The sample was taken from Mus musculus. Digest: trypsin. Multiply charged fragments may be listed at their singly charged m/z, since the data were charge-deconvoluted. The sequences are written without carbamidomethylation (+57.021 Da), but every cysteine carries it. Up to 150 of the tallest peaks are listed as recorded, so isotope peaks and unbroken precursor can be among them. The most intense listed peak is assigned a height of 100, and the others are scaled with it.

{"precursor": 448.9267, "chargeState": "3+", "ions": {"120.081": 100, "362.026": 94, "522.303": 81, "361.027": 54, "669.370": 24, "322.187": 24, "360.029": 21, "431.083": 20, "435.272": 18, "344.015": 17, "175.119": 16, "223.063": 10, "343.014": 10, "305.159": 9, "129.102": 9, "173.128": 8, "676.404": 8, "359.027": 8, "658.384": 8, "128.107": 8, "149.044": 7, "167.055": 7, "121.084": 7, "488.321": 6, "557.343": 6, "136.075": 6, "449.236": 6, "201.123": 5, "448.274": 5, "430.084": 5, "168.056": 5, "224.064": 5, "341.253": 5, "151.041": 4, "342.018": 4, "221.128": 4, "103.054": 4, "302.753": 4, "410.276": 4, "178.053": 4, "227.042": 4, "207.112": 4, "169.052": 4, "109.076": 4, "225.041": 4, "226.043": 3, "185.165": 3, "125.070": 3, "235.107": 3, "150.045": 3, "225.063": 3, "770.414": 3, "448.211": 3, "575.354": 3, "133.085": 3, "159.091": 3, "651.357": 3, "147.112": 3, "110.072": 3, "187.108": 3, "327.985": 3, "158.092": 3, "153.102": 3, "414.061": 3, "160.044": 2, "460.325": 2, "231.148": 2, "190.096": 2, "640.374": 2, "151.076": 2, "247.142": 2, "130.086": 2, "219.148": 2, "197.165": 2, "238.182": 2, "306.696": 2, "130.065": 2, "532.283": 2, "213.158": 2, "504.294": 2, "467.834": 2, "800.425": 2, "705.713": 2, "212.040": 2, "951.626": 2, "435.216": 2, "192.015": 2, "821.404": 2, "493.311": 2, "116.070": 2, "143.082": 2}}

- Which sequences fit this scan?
  KLVFSTFSLFR - confident

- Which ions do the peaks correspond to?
  120.081 is imm(F); 522.303 is y4; 669.370 is y5; 322.187 is y2; 435.272 is y3; 175.119 is y1; 305.159 is y2-NH3; 173.128 is SL-CO internal; 676.404 is b6; 658.384 is b6-H2O; 121.084 is imm(F) 13C; 488.321 is b4; 557.343 is b5-H2O; 449.236 is TFSL internal; 201.123 is SL internal; 341.253 is b3; 207.112 is FS-CO internal; 185.165 is LV-CO internal; 235.107 is FS internal; 770.414 is y6; 575.354 is b5; 651.357 is y5-H2O; 158.092 is y1-NH3; 460.325 is a4; 247.142 is VF internal; 219.148 is VF-CO internal; 213.158 is LV internal; 504.294 is y4-H2O

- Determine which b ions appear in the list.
  b3, b4, b5 and b6.

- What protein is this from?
  Steroid 17-alpha-hydroxylase/17,20 lyase (Cyp17a1, P27786), residues 126 to 136.